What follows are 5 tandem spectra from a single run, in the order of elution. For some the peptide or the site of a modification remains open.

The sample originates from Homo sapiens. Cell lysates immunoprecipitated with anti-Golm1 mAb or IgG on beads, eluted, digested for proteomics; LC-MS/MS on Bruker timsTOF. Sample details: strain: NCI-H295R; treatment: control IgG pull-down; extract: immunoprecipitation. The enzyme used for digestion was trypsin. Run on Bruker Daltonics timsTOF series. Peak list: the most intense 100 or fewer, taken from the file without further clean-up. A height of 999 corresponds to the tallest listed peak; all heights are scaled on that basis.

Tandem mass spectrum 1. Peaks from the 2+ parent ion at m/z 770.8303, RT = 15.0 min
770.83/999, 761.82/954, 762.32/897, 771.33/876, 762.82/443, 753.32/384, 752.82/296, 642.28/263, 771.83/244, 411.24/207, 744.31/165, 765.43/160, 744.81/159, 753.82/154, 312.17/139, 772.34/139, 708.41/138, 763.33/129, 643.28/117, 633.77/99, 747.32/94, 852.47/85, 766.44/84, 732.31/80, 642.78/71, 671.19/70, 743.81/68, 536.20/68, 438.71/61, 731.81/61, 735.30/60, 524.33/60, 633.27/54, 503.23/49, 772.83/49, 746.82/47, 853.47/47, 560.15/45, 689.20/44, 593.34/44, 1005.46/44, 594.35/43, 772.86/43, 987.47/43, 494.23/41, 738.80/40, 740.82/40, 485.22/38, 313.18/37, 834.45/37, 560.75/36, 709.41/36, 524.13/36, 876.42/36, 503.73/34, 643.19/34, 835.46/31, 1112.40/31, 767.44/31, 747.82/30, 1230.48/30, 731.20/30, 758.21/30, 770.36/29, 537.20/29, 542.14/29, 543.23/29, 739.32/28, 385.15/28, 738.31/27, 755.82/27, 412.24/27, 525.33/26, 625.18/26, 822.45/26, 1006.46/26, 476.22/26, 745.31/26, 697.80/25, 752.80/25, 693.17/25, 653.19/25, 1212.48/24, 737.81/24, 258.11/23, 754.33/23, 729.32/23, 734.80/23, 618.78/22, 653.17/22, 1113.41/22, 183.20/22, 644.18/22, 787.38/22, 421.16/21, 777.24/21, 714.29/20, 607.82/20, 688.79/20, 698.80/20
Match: QEYDESGPSIVHR with an aluminium ion in place of three protons (+23.958 Da); the site is not settled (90%)
Neutral mass: 1539.646 Da
Peaks accounted for:
258.11	b2
312.17	y2
313.18	y2 isotope
411.24	y3
412.24	y3 isotope
494.23	y9-H2O 2+
503.23	y9 2+
503.73	y9 2+ isotope
524.33	y4
536.20	b4
537.20	b4 isotope
560.75	y10 2+
593.34	y5-H2O
633.27	y11-H2O 2+
633.77	y11-NH3 2+
642.28	y11 2+
642.78	y11 2+ isotope
671.19	b5-H2O
689.20	b5
697.80	y12-H2O 2+
708.41	y6
709.41	y6 isotope
758.21	b6-H2O
761.82	precursor-H2O 2+
762.32	precursor-H2O 2+ isotope
762.82	precursor-H2O 2+ 2nd isotope
763.33	precursor-H2O 2+ 3rd isotope
765.43	y7
766.44	y7 isotope
767.44	y7 2nd isotope
770.83	precursor 2+
771.33	precursor 2+ isotope
771.83	precursor 2+ 2nd isotope
834.45	y8-H2O
835.46	y8-H2O isotope
852.47	y8
853.47	y8 isotope
1005.46	y9
1006.46	y9 isotope
1112.40	b10-H2O

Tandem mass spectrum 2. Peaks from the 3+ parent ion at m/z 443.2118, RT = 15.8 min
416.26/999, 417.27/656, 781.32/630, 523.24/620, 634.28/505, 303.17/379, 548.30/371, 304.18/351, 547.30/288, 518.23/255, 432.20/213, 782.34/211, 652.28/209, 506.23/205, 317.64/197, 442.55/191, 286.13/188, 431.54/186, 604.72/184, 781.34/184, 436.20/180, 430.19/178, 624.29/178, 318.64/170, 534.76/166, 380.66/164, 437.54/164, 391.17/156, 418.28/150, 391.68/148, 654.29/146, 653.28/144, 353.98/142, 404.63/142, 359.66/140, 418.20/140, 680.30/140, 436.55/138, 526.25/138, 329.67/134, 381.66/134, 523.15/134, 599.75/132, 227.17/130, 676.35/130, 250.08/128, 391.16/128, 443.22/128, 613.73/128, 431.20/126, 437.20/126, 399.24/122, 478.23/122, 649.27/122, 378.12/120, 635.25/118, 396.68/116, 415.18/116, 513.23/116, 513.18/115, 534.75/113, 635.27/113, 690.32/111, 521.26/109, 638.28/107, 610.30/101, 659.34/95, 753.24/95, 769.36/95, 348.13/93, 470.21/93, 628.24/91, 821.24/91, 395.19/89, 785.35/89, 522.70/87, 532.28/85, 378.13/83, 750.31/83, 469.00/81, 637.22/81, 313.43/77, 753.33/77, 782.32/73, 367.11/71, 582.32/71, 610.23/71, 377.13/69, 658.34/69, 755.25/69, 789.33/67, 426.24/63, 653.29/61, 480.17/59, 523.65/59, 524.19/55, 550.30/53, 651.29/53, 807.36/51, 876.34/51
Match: EKLQEEMLQR plus an aluminium ion in place of three protons (+23.958 Da), site not determined (90%)
Neutral mass: 1326.614 Da
Peaks accounted for:
303.17	y2
317.64	b5-H2O 2+
329.67	y5-H2O 2+
391.16	b6 2+
395.19	b3
399.24	y3-NH3
416.26	y3
437.54	precursor-NH3 3+
513.23	b8 2+
523.24	b4
547.30	y4
624.29	a5
634.28	b5-H2O
635.27	b5-NH3
652.28	b5
653.28	b5 isotope
658.34	y5-H2O
676.35	y5
753.33	a6
781.32	b6
782.32	b6 isotope

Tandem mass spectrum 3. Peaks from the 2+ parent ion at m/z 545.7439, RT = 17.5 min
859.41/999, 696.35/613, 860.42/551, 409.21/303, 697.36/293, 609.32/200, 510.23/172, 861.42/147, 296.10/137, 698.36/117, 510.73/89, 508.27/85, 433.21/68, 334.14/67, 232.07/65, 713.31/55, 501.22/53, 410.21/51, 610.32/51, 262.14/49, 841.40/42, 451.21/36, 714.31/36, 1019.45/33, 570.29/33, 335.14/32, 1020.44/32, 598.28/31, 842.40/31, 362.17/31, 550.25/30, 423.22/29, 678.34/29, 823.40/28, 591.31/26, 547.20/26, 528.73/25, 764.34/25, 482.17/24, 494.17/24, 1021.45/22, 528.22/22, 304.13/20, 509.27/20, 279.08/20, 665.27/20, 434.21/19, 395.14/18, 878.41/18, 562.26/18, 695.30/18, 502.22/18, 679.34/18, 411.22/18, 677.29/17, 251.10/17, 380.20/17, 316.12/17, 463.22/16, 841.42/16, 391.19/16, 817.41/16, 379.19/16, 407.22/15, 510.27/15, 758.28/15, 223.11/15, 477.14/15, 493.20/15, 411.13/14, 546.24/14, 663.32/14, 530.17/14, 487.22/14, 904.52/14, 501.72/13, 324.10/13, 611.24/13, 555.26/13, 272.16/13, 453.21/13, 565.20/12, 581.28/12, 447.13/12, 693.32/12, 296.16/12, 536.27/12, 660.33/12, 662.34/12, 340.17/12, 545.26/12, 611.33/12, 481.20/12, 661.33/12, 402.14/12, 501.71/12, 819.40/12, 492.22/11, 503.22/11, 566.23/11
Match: AC[+57.0215]YSTVFDK (99%)
PTMs: carbamidomethylation on C2; Calculated mass: 1089.4801 Da; Error: -6.3 ppm; Neutral mass: 1089.473 Da; Termini: one end was not made by the enzyme
Peaks accounted for:
232.07	b2
262.14	y2
296.16	y5-H2O 2+
362.17	int(VFD)
391.19	y3-H2O
395.14	b3
409.21	y3
410.21	y3 isotope
411.13	int(C[+57.0215]YS)
451.21	int(YSTV)
463.22	int(TVFD)
482.17	b4
501.22	y8-H2O 2+
501.71	y8-NH3 2+
501.72	y8-H2O 2+ isotope
508.27	y4
509.27	y4 isotope
510.23	y8 2+
510.73	y8 2+ isotope
565.20	b5-H2O
591.31	y5-H2O
609.32	y5
610.32	y5 isotope
611.33	y5 2nd isotope
678.34	y6-H2O
696.35	y6
697.36	y6 isotope
698.36	y6 2nd isotope
841.40	y7-H2O
842.40	y7-H2O isotope
859.41	y7
860.42	y7 isotope
861.42	y7 2nd isotope
1019.45	y8

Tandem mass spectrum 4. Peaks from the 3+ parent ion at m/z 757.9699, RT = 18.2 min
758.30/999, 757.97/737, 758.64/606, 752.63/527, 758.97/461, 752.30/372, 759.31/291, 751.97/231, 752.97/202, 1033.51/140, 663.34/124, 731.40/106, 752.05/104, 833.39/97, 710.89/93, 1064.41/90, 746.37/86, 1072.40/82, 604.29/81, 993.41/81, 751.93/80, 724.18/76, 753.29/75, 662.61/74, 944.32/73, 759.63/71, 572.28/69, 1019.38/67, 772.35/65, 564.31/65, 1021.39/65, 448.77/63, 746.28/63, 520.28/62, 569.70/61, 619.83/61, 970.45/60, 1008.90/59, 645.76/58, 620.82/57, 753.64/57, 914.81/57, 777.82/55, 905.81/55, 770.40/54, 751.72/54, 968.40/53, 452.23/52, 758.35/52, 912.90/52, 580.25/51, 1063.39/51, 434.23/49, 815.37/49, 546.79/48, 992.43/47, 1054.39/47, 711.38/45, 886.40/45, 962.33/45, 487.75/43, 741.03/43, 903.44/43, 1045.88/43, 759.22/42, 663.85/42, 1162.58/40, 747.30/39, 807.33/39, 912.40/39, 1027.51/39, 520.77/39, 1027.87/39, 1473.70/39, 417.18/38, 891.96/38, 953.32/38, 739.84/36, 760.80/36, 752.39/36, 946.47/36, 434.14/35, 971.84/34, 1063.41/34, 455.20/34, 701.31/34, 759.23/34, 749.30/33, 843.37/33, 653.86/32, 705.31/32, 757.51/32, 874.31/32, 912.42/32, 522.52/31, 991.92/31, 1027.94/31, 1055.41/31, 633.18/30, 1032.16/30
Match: EC[+57.0215]C[+57.0215]HGDLLEC[+57.0215]ADDRADLAK with an aluminium ion in place of three protons (+23.958 Da); the site is not settled (30%) or anything else (70%)
Neutral mass: 2270.888 Da
Peaks accounted for:
452.23	y8 2+
487.75	y9 2+
569.70	b9 2+
751.97	precursor-H2O 3+
752.30	precursor-NH3 3+
752.63	precursor-NH3 3+ isotope
752.97	precursor-NH3 3+ 2nd isotope
757.97	precursor 3+
758.30	precursor 3+ isotope
758.64	precursor 3+ 2nd isotope
758.97	precursor 3+ 3rd isotope
770.40	y7-H2O
843.37	y15 2+
903.44	y8
962.33	b16-H2O 2+
991.92	y17 2+
1019.38	b17-NH3 2+
1027.87	b17 2+
1054.39	b18-H2O 2+
1063.39	b18 2+
1063.41	y18-NH3 2+

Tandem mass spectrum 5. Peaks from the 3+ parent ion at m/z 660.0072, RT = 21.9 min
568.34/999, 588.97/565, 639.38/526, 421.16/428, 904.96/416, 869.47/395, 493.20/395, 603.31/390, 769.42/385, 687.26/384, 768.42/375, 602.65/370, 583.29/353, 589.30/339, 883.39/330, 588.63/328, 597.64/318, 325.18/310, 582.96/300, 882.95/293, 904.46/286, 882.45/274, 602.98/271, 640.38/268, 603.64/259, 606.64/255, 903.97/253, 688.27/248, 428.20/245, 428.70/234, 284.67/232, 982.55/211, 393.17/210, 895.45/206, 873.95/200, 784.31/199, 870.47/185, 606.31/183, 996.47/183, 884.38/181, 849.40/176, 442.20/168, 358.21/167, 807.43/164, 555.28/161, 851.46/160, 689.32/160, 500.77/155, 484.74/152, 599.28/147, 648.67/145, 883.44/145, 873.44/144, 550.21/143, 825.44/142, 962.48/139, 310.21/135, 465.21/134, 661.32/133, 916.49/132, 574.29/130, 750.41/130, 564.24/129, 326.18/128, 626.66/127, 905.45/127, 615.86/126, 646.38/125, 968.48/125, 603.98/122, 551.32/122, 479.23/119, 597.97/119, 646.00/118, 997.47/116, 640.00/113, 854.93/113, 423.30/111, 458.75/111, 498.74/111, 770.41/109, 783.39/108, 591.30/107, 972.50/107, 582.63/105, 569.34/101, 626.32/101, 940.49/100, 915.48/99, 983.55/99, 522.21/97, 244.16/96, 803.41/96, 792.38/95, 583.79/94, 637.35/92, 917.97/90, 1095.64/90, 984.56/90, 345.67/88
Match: VAPEEHPVLLTEAPLNPK + an aluminium ion in place of three protons (+23.958 Da) (site open) (90%)
Neutral mass: 1977.000 Da
Peaks accounted for:
244.16	y2
284.67	y5 2+
325.18	int(PLN)
358.21	y3
393.17	a4
421.16	b4
423.30	int(PVLL)
442.20	b8 2+
498.74	b9 2+
550.21	b5
551.32	y5-NH3
555.28	b10 2+
568.34	y5
569.34	y5 isotope
603.31	y16 3+
603.64	y16 3+ isotope
603.98	y16 3+ 2nd isotope
639.38	y6
646.38	y12 2+
687.26	b6
688.27	b6 isotope
750.41	y7-H2O
768.42	y7
770.41	y14-H2O 2+
784.31	b7
851.46	y8-H2O
869.47	y8
870.47	y8 isotope
883.39	b8
884.38	b8 isotope
895.45	y16-H2O 2+
968.48	a9
982.55	y9
983.55	y9 isotope
984.56	y9 2nd isotope
996.47	b9
997.47	b9 isotope
1095.64	y10